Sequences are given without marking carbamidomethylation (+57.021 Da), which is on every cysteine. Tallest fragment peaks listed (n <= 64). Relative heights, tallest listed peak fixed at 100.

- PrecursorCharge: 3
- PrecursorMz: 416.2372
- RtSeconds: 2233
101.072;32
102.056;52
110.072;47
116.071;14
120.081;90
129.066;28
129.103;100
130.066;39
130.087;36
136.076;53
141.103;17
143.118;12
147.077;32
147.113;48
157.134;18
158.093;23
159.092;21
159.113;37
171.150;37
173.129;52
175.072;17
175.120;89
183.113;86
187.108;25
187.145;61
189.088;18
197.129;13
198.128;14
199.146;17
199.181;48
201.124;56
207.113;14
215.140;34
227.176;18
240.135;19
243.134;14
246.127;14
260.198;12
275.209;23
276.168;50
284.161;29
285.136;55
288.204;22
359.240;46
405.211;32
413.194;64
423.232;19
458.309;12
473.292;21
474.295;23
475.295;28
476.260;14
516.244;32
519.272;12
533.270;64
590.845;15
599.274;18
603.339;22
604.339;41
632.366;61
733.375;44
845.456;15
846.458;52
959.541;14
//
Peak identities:
* 102.056 = immonium E
* 129.103 = y1-H2O
* 130.087 = y1-NH3
* 147.113 = y1
* 159.113 = a2
* 187.108 = b2
* 275.209 = y2
* 733.375 = y6
* 846.458 = y7
* 959.541 = y8
Best match: VSTLLEEAEKK
P(correct): 0.99
Modified residues: none
Monoisotopic mass: 1245.6816 Da
Mass error: +6.5 ppm
Intensity explained: 20%
Cleavages seen: 6 of 10
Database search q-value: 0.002
Organism: Homo sapiens
Peptide ends: one end was not made by the enzyme
Residues whose order the peaks leave open: V1-S2, E6-E9

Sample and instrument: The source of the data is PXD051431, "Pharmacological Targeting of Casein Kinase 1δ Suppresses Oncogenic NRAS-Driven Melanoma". The biological source of the sample is Homo sapiens. Experimental condition: strain: SK-MEL-103; material: cells; treatment: bait: FLAG-S-NRAS Q61R; extract: tandem affinity purification (anti-FLAG then S-protein). Proteins were proteolysed with trypsin. Acquired on Q Exactive with HCD.